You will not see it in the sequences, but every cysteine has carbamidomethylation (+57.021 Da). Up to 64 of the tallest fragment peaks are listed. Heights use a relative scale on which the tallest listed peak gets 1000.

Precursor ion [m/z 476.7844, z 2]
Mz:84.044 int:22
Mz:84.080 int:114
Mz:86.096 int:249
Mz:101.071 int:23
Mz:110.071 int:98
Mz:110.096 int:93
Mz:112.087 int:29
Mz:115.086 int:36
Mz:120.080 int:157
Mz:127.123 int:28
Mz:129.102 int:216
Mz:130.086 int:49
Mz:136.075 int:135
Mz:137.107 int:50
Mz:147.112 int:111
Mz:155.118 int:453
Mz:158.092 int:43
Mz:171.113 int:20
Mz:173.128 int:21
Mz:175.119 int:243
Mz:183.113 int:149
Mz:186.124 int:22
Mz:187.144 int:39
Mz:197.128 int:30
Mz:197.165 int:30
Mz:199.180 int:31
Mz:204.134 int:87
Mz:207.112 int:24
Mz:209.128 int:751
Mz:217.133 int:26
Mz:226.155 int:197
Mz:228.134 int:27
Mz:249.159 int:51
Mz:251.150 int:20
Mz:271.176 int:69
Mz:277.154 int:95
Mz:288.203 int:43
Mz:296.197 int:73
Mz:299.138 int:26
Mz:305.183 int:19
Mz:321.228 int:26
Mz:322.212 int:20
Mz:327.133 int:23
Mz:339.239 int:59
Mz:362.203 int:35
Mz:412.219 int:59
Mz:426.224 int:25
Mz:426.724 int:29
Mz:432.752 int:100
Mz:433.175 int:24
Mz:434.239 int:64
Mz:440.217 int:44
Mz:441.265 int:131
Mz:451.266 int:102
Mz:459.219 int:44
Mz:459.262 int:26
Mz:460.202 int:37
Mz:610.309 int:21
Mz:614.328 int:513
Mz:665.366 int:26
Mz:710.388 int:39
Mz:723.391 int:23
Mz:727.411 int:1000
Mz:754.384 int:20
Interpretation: (+26)-AKLYYLR (moderate)
Ion assignments:
Mz:84.044 int:22 annotation:?
Mz:84.080 int:114 annotation:immonium K-NH3
Mz:86.096 int:249 annotation:immonium L/I
Mz:101.071 int:23 annotation:?
Mz:110.071 int:98 annotation:?
Mz:110.096 int:93 annotation:?
Mz:112.087 int:29 annotation:immonium R-NH3
Mz:115.086 int:36 annotation:?
Mz:120.080 int:157 annotation:?
Mz:127.123 int:28 annotation:?
Mz:129.102 int:216 annotation:?
Mz:130.086 int:49 annotation:?
Mz:136.075 int:135 annotation:immonium Y
Mz:137.107 int:50 annotation:?
Mz:147.112 int:111 annotation:?
Mz:155.118 int:453 annotation:?
Mz:158.092 int:43 annotation:y1-NH3
Mz:171.113 int:20 annotation:?
Mz:173.128 int:21 annotation:?
Mz:175.119 int:243 annotation:y1
Mz:183.113 int:149 annotation:?
Mz:186.124 int:22 annotation:?
Mz:187.144 int:39 annotation:?
Mz:197.128 int:30 annotation:?
Mz:197.165 int:30 annotation:?
Mz:199.180 int:31 annotation:?
Mz:204.134 int:87 annotation:?
Mz:207.112 int:24 annotation:?
Mz:209.128 int:751 annotation:b2-NH3
Mz:217.133 int:26 annotation:?
Mz:226.155 int:197 annotation:b2
Mz:228.134 int:27 annotation:?
Mz:249.159 int:51 annotation:int LY-CO
Mz:251.150 int:20 annotation:?
Mz:271.176 int:69 annotation:y2-NH3
Mz:277.154 int:95 annotation:int LY
Mz:288.203 int:43 annotation:y2
Mz:296.197 int:73 annotation:?
Mz:299.138 int:26 annotation:int YY-CO
Mz:305.183 int:19 annotation:?
Mz:321.228 int:26 annotation:b3-H2O
Mz:322.212 int:20 annotation:b3-NH3
Mz:327.133 int:23 annotation:int YY
Mz:339.239 int:59 annotation:b3
Mz:362.203 int:35 annotation:?
Mz:412.219 int:59 annotation:?
Mz:426.224 int:25 annotation:?
Mz:426.724 int:29 annotation:?
Mz:432.752 int:100 annotation:?
Mz:433.175 int:24 annotation:?
Mz:434.239 int:64 annotation:y3-NH3
Mz:440.217 int:44 annotation:int LYY
Mz:441.265 int:131 annotation:?
Mz:451.266 int:102 annotation:y3
Mz:459.219 int:44 annotation:?
Mz:459.262 int:26 annotation:?
Mz:460.202 int:37 annotation:?
Mz:610.309 int:21 annotation:?
Mz:614.328 int:513 annotation:y4
Mz:665.366 int:26 annotation:b5
Mz:710.388 int:39 annotation:y5-NH3
Mz:723.391 int:23 annotation:?
Mz:727.411 int:1000 annotation:y5
Mz:754.384 int:20 annotation:?

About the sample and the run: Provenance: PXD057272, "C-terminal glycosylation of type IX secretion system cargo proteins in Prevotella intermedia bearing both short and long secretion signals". The sample material stems from Prevotella intermedia ATCC 25611 = DSM 20706. Sample conditions: strain: ATCC 25611; medium: brain-heart infusion and tryptic soy broth with hemin, vitamin K and cysteine; time: 24 h growth. Protease used: trypsin. Spectrometer: Orbitrap Fusion Lumos.